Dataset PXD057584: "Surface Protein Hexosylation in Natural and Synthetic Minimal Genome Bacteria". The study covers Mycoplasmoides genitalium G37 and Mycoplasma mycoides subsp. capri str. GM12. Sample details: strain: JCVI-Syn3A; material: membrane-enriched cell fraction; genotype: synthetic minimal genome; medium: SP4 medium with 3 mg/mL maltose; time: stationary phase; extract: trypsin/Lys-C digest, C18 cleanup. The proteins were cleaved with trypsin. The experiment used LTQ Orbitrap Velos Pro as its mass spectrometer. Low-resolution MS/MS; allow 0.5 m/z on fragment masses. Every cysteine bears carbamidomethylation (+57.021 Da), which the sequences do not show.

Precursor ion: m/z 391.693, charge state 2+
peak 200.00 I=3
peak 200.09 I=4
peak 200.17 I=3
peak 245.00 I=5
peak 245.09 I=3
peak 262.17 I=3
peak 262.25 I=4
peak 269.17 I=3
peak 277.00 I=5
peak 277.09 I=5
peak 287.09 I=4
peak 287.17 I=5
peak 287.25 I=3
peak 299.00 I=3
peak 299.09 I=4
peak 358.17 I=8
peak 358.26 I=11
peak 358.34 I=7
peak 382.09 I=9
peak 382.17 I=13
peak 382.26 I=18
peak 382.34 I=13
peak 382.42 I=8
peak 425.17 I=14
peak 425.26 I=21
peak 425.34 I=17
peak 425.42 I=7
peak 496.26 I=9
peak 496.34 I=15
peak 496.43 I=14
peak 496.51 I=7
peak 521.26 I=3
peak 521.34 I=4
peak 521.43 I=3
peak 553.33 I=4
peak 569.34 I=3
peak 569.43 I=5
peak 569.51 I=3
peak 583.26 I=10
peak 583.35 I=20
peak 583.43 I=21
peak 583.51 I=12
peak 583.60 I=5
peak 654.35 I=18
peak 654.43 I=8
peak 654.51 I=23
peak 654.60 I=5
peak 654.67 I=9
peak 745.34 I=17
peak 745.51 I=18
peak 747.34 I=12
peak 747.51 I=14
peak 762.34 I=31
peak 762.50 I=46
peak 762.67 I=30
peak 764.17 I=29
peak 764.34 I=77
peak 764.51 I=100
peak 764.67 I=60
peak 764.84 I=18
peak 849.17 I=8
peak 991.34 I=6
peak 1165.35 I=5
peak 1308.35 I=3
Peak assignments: b3 at 200.09; y2-NH3 at 245.09; y2 at 262.25; b4-H2O at 269.17; b4 at 287.17; b5 at 358.26; y3 at 425.26; y4 at 496.34; b6 at 521.34; y5 at 583.43; y6 at 654.51
Top candidate: AGASAYSR
Confidence: probable
Modifications: none
Chemical formula: C32H51N11O12
Calculated monoisotopic mass: 781.3719 Da
Bonds covered: 5 of 7
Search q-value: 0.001
Protein: Serine hydroxymethyltransferase (glyA, Q6MS85)
Position in protein: 167-174
Specificity: one end was not made by the enzyme
Order not shown by the fragments: A1-G2, S7-R8